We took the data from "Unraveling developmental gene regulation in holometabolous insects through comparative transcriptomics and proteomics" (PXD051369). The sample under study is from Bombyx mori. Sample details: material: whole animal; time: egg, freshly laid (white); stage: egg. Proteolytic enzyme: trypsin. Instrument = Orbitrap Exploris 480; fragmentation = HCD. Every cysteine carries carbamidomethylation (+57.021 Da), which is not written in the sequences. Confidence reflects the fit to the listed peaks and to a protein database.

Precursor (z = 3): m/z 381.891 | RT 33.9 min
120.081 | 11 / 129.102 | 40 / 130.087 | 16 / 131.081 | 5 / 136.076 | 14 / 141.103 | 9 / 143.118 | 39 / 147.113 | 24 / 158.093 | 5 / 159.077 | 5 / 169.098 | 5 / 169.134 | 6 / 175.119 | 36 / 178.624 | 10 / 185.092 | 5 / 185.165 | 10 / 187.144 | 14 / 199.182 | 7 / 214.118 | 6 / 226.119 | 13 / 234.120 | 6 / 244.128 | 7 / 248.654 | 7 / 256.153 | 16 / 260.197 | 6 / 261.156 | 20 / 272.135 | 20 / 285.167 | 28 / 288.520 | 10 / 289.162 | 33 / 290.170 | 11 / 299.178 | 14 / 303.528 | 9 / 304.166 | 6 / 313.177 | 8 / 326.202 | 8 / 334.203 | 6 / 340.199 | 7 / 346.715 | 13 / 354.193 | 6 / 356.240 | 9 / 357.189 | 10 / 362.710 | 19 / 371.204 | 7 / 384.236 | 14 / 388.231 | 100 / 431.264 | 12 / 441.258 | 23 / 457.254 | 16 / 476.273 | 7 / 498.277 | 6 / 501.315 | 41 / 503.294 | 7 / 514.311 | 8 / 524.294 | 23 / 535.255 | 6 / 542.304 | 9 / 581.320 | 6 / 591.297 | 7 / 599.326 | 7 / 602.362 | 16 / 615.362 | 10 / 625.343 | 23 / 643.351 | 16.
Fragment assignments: {"y1": 175.119, "y2": 289.162, "y3": 388.231, "y4": 501.315, "y5": 602.362, "b2": 285.167, "b3": 384.236, "b4": 441.258, "b5": 542.304, "b6": 643.351, "y1-NH3": 158.093, "y2-NH3": 272.135, "y3-NH3": 371.204, "b5-H2O": 524.294, "b6-H2O": 625.343, "b6-H2O 2+": 313.177, "b9-H2O 2+": 476.273, "a3": 356.240, "a5": 514.311, "a6": 615.362, "int. GT-CO": 131.081, "int. GT": 159.077, "int. VN": 214.118}
Candidates:
  RQVGTTLVNR [99%]
Molecular formula: C47H86N18O15 | Monoisotopic mass: 1142.6520 Da | Intensity explained: 49% | From protein: Small ribosomal subunit protein eS1 (Q64FN2) | Position in protein: 42-51 | Protein's organism: Bombyx mori | Neutral mass: 1142.651 Da | Order taken from the database: R1-Q2